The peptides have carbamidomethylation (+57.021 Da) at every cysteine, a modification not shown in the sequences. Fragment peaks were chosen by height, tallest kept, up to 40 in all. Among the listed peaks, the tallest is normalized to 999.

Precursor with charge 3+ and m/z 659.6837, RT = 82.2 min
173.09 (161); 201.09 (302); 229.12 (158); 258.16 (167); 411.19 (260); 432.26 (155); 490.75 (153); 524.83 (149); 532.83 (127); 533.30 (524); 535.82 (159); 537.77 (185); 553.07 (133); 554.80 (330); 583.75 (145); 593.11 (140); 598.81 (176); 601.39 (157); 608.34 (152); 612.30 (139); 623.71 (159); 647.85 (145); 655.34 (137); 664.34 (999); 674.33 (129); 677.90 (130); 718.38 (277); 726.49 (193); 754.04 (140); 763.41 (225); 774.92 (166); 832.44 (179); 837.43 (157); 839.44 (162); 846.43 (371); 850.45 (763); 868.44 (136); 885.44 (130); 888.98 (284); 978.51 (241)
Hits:
1. EALDISKELQSVMTSVAR [0.99]
Precursor mass error: +2.2 ppm
Share of listed intensity explained: 56%
Cleavages seen: 10 of 17
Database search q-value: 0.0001
Taxon: Toxoplasma gondii
Measured neutral mass: 1976.029 Da
Stretches of unproven order: E1-A2, S6-L9, S15-R18
What each peak is: 173.09 = a2; 201.09 = b2; 229.12 = internal LD; 411.19 = b4-H2O; 432.26 = y4; 533.30 = y5; 598.81 = b11-H2O 2+; 664.34 = y6; 718.38 = y13 2+; 763.41 = y7; 774.92 = y14 2+; 832.44 = y15 2+; 850.45 = y8; 868.44 = b8-H2O; 888.98 = y16 2+; 978.51 = y9

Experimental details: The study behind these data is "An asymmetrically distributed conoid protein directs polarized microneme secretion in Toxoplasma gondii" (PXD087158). Source organism: Toxoplasma gondii ME49. The sample: extract: streptavidin enrichment of biotinylated proteins, in-gel tryptic digest. Proteins were subjected to digestion with trypsin.